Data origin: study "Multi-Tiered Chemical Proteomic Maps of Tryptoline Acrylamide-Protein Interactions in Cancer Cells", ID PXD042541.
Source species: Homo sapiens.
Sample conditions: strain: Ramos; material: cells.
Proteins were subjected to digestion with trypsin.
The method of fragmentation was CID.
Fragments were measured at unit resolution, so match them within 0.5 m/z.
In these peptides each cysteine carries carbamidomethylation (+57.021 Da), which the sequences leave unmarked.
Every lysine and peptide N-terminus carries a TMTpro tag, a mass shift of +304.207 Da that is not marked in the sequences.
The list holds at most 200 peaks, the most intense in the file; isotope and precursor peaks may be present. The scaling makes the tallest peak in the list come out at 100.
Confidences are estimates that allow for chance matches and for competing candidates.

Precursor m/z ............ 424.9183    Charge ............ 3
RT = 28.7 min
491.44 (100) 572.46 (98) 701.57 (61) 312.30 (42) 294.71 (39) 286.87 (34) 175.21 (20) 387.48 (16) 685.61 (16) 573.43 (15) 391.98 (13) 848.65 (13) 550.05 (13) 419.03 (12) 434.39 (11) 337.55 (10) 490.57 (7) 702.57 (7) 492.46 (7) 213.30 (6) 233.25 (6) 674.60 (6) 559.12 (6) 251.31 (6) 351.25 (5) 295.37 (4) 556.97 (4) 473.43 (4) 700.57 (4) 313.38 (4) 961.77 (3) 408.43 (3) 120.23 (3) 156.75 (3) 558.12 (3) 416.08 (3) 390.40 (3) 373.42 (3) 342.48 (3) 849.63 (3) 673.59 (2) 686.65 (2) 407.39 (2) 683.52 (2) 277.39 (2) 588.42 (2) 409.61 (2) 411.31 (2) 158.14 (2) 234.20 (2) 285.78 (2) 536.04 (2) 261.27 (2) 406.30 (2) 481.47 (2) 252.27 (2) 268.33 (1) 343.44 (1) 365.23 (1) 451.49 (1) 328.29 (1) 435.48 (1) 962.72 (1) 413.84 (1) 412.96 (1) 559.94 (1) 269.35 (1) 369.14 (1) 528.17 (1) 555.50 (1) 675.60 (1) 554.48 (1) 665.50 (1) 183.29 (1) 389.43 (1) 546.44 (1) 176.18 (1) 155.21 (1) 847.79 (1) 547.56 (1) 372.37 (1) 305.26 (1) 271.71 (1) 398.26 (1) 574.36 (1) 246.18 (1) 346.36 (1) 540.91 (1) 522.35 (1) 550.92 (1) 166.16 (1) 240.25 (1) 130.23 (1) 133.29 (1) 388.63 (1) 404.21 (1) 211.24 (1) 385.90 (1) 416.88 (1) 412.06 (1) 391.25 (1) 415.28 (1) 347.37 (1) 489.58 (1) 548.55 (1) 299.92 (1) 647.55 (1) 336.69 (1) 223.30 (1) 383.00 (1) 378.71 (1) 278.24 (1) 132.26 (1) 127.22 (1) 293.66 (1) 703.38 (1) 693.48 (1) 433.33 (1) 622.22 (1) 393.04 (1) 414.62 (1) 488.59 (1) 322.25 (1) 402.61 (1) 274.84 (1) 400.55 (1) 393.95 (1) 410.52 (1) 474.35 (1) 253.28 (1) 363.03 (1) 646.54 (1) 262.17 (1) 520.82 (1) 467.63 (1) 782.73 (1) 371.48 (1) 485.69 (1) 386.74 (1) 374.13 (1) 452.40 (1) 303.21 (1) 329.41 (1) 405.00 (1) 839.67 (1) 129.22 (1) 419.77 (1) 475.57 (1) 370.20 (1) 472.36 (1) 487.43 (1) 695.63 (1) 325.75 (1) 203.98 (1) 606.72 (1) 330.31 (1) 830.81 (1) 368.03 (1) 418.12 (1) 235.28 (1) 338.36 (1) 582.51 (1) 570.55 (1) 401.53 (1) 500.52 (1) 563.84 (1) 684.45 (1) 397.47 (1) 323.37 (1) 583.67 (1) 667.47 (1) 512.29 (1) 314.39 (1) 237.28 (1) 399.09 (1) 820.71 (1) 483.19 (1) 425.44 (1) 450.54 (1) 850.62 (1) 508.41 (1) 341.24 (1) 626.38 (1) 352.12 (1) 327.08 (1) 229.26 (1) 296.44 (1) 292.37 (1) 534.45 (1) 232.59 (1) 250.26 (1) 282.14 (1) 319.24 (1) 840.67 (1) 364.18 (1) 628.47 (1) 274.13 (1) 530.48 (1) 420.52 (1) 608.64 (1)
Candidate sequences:
* EGPLFIHR | 0.99
Formula: C53[13C]7H94N14[15N]2O14 | Matched intensity: 75% | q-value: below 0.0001 | Observed mass: 1271.733 Da
Peak identities: y1 175.21 | y2 312.30 | y2(2+) 156.75 | y3(2+) 213.30 | y4 572.46 | y4(2+) 286.87 | y5 685.61 | y6(2+) 391.98 | b1 434.39 | b2 491.44 | b3(2+) 294.71 | b4 701.57 | b4(2+) 351.25 | b5 848.65 | b6 961.77 | b7(2+) 550.05 | y3-18 407.39 | y3-17 408.43 | b2-18 473.43 | b4-18(2+) 342.48 | precursor-18(3+) 419.03 | immonium F 120.23 | b1 13C 435.48 | b2-18 13C 474.35 | b2 13C 492.46 | y4 13C 573.43 | y5 13C 686.65 | b4 13C 702.57 | b5 13C 849.63 | b6 13C 962.72